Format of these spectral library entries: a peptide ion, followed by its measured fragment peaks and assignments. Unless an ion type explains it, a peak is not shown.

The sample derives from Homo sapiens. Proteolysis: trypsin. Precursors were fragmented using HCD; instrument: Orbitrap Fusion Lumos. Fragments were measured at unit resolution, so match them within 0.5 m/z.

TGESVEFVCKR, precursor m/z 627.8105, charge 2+
```
159.1|49 b2
175.2|59 y1
288.1|46 b3
357.2|24 b4-H2O
375.2|30 b4
406.4|18 y3
484.5|25 y8^2
505.3|32 y4
577.5|41 y10^2
619.0|83 precursor-H2O^2
652.5|57 y5
653.5|31 y5+i
781.4|100 y6
782.4|32 y6+i
880.5|38 y7
881.5|26 y7+i
967.5|69 y8
968.5|53 y8+i
```
Reliability: 99%

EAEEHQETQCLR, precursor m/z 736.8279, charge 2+
```
175.2|9 y1
183.1|5 b2-H2O
201.2|5 b2
312.2|5 b3-H2O
330.1|6 b3
373.3|14 y3-H2O
391.2|14 y3
459.2|5 b4
507.9|51 y8^2
572.5|13 y9^2
578.2|7 b5-H2O
596.2|12 b5
620.4|13 y5
621.4|5 y5+i
628.0|11 y10-H2O^2
636.9|12 y10^2
672.4|24 y11^2
706.2|6 b6-H2O
728.0|100 precursor-H2O^2
749.3|18 y6
835.4|4 b7-H2O
860.4|9 y7-NH3
877.4|44 y7
878.4|24 y7+i
954.3|4 b8
1014.5|27 y8
1015.5|10 y8+i
1143.6|9 y9
1144.6|6 y9+i
```
Reliability: 99%